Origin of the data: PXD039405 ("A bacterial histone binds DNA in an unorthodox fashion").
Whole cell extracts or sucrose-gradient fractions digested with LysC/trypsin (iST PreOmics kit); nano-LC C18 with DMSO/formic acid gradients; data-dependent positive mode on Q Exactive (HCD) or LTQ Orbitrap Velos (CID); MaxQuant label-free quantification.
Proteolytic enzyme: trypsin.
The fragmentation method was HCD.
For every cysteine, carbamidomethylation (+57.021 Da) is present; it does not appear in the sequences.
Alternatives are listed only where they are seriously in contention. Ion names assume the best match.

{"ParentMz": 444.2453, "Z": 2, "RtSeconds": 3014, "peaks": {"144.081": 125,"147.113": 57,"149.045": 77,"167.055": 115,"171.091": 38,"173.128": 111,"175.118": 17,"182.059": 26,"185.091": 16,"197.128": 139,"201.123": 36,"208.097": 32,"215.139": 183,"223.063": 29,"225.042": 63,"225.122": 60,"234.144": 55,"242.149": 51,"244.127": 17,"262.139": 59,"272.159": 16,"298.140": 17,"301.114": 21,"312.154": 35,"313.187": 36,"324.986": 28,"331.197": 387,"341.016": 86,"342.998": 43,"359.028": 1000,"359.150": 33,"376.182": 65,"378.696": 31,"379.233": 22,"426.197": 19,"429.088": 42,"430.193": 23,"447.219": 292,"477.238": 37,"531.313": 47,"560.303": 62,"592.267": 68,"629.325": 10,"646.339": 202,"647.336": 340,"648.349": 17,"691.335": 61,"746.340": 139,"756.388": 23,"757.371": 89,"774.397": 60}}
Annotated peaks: y1 at 147.113, y2 at 234.144, y3 at 331.197, y5 at 531.313, y6 at 646.339, y7 at 774.397, b2 at 242.149, y3-H2O at 313.187, y7-H2O at 756.388, y7-NH3 at 757.371, y7-H2O++ at 378.696, b2-NH3 at 225.122, b4-H2O at 426.197
Proposed peptide: LQDSLPSK
Estimated probability: 0.99
Elemental formula: C38H66N10O14; Share of listed intensity explained: 24%; Cleavages seen: 6 of 7; Protein: TIGR03545 family protein (B9G79_04545, A0A1Z3N5Z5); Residues: 186-193; Species: Bdellovibrio bacteriovorus; Order taken from the database: S4-L5
Looks chimeric with: EISIANDK, 2+, precursor 445.23. Ions: y2 at 262.139, y3 at 376.182, y4 at 447.219, y5 at 560.303, y6 at 647.336